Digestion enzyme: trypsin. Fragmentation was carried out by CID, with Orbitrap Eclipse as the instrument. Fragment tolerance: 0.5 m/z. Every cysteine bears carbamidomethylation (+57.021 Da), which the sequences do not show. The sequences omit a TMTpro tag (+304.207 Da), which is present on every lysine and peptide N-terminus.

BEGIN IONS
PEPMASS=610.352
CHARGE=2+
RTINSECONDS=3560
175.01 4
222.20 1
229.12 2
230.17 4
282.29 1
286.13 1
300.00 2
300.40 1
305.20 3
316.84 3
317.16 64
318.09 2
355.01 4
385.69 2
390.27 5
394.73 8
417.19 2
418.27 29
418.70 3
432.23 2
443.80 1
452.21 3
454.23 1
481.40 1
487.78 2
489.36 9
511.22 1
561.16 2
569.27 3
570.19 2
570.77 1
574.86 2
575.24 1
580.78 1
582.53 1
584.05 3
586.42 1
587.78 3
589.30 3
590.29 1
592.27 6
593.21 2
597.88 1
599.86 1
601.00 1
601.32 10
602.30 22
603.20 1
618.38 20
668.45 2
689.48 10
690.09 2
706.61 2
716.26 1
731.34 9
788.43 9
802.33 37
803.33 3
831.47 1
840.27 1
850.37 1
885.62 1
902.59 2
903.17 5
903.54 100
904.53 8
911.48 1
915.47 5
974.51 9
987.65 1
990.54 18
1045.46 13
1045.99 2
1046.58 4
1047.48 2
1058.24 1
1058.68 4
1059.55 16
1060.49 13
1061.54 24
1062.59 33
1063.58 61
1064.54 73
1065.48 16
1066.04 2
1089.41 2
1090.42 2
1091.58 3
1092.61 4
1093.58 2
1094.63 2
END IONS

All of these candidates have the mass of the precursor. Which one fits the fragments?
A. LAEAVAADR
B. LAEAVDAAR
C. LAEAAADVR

It is B, LAEAVDAAR. How many b and y ions does each candidate match? 11 for A, 14 for B and 11 for C.

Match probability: 99%
Fragment matches: 175.01 = y1; 317.16 = y3; 390.27 = a1; 418.27 = b1; 432.23 = y4; 489.36 = b2; 601.32 = prec-H2O^2; 602.30 = y6; 603.20 = y6 iso1; 618.38 = b3; 689.48 = b4; 731.34 = y7; 788.43 = b5; 802.33 = y8; 803.33 = y8 iso1; 903.54 = b6; 904.53 = b6 iso1; 974.51 = b7; 1045.46 = b8